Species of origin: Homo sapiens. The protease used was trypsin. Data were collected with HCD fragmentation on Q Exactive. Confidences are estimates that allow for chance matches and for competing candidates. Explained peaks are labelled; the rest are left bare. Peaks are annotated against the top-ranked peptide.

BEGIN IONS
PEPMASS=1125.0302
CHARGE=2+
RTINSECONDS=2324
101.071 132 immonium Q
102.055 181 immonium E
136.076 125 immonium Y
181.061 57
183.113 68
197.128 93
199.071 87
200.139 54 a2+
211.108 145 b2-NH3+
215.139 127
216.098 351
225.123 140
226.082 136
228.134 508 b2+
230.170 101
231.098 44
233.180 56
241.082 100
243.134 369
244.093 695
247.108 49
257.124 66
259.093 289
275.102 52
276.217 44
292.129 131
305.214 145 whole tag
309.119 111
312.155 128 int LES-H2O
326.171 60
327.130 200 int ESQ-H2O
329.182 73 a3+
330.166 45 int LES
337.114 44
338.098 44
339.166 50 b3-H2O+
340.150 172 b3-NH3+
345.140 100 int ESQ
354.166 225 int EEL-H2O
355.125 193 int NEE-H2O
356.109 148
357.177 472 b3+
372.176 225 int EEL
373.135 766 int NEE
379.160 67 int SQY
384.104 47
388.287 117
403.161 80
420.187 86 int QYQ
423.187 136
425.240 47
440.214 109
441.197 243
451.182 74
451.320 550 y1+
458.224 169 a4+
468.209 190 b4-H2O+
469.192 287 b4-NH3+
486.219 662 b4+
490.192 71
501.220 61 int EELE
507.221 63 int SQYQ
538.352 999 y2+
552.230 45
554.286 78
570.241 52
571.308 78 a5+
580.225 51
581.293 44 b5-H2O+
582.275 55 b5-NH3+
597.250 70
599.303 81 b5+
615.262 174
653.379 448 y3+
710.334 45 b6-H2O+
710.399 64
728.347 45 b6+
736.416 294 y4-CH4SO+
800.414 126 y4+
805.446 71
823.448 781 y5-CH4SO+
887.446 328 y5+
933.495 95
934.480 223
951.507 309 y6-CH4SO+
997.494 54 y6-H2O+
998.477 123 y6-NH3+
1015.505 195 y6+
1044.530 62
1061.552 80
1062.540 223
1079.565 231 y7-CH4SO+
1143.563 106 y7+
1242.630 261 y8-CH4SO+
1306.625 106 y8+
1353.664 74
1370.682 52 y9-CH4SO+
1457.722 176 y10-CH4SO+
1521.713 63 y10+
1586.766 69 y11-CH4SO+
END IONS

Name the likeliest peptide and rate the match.
INEELESQYQQSM[+15.9949]DSK[+304.2071]
Estimated probability: 99%
Other possibilities: -